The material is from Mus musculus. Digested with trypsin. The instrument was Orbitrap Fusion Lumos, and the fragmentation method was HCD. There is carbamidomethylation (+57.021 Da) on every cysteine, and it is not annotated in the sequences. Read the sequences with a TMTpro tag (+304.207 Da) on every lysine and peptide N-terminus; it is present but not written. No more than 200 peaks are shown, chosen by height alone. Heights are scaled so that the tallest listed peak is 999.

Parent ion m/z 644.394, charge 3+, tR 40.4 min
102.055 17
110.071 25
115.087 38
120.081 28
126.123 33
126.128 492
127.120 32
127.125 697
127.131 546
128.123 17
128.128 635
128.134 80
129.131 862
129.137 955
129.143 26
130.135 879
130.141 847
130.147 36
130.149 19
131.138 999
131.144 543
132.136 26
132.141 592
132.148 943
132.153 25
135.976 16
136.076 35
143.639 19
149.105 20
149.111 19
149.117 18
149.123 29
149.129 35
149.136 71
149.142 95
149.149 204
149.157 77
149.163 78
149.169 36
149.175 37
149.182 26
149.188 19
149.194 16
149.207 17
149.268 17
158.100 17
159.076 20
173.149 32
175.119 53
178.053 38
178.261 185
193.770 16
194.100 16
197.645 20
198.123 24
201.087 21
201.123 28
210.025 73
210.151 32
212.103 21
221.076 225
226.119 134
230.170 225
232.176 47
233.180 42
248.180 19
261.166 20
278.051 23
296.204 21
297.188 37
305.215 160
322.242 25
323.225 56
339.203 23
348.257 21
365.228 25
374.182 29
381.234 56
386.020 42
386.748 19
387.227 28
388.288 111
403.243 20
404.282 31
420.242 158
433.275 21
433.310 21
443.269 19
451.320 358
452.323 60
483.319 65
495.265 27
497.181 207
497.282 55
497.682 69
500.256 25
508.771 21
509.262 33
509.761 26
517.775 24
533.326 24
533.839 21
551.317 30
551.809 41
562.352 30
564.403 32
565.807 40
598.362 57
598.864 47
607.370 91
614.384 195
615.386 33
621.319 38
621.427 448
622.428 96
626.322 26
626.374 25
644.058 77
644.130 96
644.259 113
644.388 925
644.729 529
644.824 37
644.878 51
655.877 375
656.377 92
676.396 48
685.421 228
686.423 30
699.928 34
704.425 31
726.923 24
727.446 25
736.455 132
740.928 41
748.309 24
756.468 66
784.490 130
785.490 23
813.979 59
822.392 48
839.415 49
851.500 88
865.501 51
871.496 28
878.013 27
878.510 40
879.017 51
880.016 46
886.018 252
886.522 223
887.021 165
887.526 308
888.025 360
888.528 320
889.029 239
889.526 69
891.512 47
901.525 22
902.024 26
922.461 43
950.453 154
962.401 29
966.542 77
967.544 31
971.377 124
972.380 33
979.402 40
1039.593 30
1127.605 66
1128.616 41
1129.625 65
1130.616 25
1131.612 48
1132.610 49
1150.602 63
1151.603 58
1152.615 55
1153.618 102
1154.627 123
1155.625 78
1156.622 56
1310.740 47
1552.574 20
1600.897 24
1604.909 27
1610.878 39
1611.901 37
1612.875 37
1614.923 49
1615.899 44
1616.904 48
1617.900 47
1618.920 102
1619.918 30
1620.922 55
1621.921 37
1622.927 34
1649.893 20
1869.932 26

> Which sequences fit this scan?
DIKTEN(deam)GLK [99%]

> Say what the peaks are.
m/z 102.06: imm(E)
m/z 126.12: tag reporter
m/z 126.13: tag reporter
m/z 127.12: tag reporter
m/z 127.13: tag reporter
m/z 127.13: tag reporter
m/z 128.12: tag reporter
m/z 128.13: tag reporter
m/z 128.13: tag reporter
m/z 129.13: tag reporter
m/z 129.14: tag reporter
m/z 129.14: tag reporter
m/z 130.14: tag reporter
m/z 130.14: tag reporter
m/z 130.15: tag reporter
m/z 131.14: tag reporter
m/z 131.14: tag reporter
m/z 132.14: tag reporter
m/z 132.14: tag reporter
m/z 132.15: tag reporter
m/z 132.15: tag reporter
m/z 305.22: tag ion
m/z 420.24: b1
m/z 433.31: y1-H2O
m/z 451.32: y1
m/z 452.32: y1 13C
m/z 483.32: b3^2
m/z 533.33: b2
m/z 533.84: b4^2
m/z 564.40: y2
m/z 598.36: b5^2
m/z 598.86: b5^2 13C
m/z 621.43: y3
m/z 622.43: y3 13C
m/z 644.39: p^3
m/z 655.88: b6^2
m/z 656.38: b6^2 13C
m/z 699.93: y7^2
m/z 736.46: y4
m/z 740.93: b8^2
m/z 756.47: y8^2
m/z 865.50: y5
m/z 966.54: y6
m/z 967.54: y6 13C
m/z 1310.74: b6

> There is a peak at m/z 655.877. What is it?
The ion b6^2 gives the peak at m/z 655.877; it corresponds to the first 6 residues (DIKTEN), charge 2+.

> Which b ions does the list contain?
b1, b2, b3, b4, b5, b6 and b8.

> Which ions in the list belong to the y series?
y1, y2, y3, y4, y5, y6, y7 and y8.